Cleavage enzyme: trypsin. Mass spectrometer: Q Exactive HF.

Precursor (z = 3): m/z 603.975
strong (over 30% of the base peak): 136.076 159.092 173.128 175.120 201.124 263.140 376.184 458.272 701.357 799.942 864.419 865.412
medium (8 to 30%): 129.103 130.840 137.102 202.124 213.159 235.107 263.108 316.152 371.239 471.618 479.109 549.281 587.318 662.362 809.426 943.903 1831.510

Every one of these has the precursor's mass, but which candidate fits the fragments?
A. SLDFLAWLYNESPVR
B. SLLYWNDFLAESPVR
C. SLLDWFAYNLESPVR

SLDFLAWLYNESPVR, labeled A.

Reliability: 99%
Assignments: imm(Y) 136.08; imm(W) 159.09; a2+ 173.13; y1+ 175.12; b2+ 201.12; b3+ 316.15; y3+ 371.24; LDF internal 376.18; y4+ 458.27; y5+ 587.32; y6+ 701.36; y7+ 864.42